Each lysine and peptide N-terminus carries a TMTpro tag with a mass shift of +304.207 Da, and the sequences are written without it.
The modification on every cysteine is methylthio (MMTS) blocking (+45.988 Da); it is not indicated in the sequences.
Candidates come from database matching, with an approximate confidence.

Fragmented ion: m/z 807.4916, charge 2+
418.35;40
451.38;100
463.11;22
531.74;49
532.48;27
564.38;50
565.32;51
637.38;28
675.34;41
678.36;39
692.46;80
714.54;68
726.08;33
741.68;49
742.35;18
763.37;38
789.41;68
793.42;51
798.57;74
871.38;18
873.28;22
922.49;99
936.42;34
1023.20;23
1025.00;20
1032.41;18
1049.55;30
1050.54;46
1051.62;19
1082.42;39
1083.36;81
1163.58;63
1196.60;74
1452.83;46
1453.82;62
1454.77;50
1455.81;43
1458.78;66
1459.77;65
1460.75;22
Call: LFLEDQLK
Posterior probability: 98%
Precursor error: +0.1 ppm | Intensity explained: 47% | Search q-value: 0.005 | Organism: Homo sapiens | Precursor neutral mass: 1612.969 Da | Residues whose order the peaks leave open: E4-D5
Annotated peaks: y1 = 451.38, b5 = 922.49, y3 = 692.46, y7 = 1196.60, parent-H2O++ = 798.57, b4-H2O = 789.41, b7 = 1163.58, b2 = 565.32, y2 = 564.38, b6 = 1050.54, b1 = 418.35, b3 = 678.36, y5 = 936.42, y6 = 1049.55, b6 13C = 1051.62, b6-H2O or y6-NH3 = 1032.41

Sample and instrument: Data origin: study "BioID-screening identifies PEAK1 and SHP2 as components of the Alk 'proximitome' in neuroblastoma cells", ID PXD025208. Material from Homo sapiens was analysed. Conditions of this sample: strain: neuroblastoma cell line expressing inducible ALK-BirA*; material: cells; extract: streptavidin pull-down of biotinylated proteins. Cleaved with trypsin. Instrument used: Orbitrap Fusion Lumos. Fragmentation used: CID. Fragment m/z values are accurate only to about 0.5.